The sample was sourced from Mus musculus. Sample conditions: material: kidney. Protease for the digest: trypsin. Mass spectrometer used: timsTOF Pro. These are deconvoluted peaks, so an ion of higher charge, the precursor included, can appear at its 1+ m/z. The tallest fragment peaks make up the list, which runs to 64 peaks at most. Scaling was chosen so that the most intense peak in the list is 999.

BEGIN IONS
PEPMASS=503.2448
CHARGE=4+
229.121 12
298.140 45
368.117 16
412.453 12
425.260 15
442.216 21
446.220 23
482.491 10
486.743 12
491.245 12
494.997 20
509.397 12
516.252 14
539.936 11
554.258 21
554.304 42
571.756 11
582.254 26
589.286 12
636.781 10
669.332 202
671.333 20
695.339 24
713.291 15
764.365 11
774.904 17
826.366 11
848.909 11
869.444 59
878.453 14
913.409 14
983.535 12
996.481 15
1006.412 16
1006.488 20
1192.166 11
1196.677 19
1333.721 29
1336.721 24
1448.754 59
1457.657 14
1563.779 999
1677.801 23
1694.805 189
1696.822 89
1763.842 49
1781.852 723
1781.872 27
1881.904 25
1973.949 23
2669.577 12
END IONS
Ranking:
#1 EVSMDDHK(+86.04)LSLDELHR | 90%
Modifications: hydroxyisobutyrylation on K8; Chemical formula: C84H136N24O31S; Calculated mass: 2008.9524 Da; Precursor mass error: -1.1 ppm; Share of listed intensity explained: 81%; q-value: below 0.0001; Source protein: Sodium/potassium-transporting ATPase subunit alpha-1 (Atp1a1, Q8VDN2); Position in protein: 38-53; Species: Mus musculus; Order taken from the database: E1-V2, K8-L9, S10-L11, L14-R16
Peak assignments:
425.260  y3+
554.304  y4+
669.332  y5+
869.444  y7+
1196.677  y9+
1333.721  y10+
1448.754  y11+
1563.779  y12+
1694.805  y13+
1781.852  y14+
446.220  y14++++
229.121  b2+
671.333  b11++
1677.801  y13-NH3+
1763.842  y14-H2O+
298.140  b3-H2O+
582.254  int. DDHK(+86.04)